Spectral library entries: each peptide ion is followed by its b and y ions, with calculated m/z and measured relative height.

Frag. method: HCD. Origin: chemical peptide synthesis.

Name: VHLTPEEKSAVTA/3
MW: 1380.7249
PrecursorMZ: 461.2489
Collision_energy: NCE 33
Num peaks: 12
191.103 53 y_2
237.135 100 b_2
274.663 4 b_5^2
350.219 46 b_3
451.266 44 b_4
467.753 4 b_8^2
511.269 5 b_9^2
546.788 14 b_10^2
677.362 11 b_6
705.378 3 y_7
806.404 17 b_7
934.499 6 b_8

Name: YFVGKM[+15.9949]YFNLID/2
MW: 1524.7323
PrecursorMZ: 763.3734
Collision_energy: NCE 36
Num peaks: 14
247.129 26 y_2
311.139 100 b_2
410.207 9 b_3
467.229 2 b_4
526.749 2 b_8^2
608.308 2 y_10^2
640.313 4 b_10^2
742.359 26 b_6
905.423 18 b_7
1052.491 13 b_8
1116.539 5 y_9
1166.534 22 b_9
1215.608 6 y_10
1279.618 5 b_10

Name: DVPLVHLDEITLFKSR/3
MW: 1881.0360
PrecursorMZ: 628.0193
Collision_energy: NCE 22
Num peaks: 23
215.103 18 b_2
262.151 1 y_2
312.155 3 b_3
325.703 1 y_5^2
376.227 1 y_6^2
390.246 1 y_3
425.239 3 b_4
432.769 1 y_7^2
497.290 1 y_8^2
524.308 4 b_5
537.314 5 y_4
554.803 1 y_9^2
611.346 4 y_10^2
616.830 2 b_11^2
650.398 1 y_5
661.367 1 b_6
679.875 17 y_11^2
729.409 9 y_12^2
751.446 2 y_6
785.951 7 y_13^2
834.478 100 y_14^2
1018.520 2 b_9
1131.604 1 b_10